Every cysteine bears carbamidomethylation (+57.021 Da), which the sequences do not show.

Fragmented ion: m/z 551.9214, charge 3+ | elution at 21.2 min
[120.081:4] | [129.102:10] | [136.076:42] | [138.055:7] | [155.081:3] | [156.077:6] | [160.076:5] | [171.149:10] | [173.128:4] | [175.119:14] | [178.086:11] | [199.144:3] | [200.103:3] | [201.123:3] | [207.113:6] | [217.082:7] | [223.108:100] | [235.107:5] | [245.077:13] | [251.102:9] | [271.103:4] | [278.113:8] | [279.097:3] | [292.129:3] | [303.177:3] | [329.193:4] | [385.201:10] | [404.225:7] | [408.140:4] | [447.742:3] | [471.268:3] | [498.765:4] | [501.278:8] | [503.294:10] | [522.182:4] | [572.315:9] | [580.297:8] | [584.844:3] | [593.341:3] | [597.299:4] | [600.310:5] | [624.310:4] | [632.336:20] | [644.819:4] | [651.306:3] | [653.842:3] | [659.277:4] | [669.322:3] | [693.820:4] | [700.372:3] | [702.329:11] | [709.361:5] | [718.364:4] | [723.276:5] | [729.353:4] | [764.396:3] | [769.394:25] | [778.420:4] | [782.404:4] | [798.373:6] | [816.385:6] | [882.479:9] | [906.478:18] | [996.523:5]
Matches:
- SYDEYNLHEVTQR (confident)
Chemical formula: C71H104N20O26; Monoisotopic mass: 1652.7431 Da; Share of listed intensity explained: 62%; Bonds covered: 11 of 12; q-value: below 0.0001; Protein match: Isoleucine--tRNA ligase (ileS, B6EMY6); Order taken from the database: S1-Y2
Peak annotations:
a(2): 223.11
immonium Y: 136.08
y(6): 769.39
y(5): 632.34
y(1): 175.12
internal DE: 245.08
y(11)++: 702.33
y(4): 503.29
y(6)++: 385.20
b(2): 251.10
y(7): 882.48
internal YN: 278.11
y(9)++: 580.30
internal DE-CO: 217.08
y(3): 404.23
y(8): 996.52
internal VT-CO: 173.13
y(11)-NH3++: 693.82
y(8)++: 498.77
y(10)++: 644.82
internal DEYN: 522.18
internal YDE: 408.14
internal YD: 279.10
internal VT: 201.12
y(2): 303.18

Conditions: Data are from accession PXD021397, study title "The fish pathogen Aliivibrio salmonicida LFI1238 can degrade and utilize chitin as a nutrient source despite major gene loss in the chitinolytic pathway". Origin (species): Aliivibrio salmonicida LFI1238. Experimental condition: strain: LFI1238; medium: minimal medium with 1% beta-chitin as sole carbon source; time: mid-exponential phase. Protease used: trypsin. How were the spectra acquired? On Q Exactive, using HCD.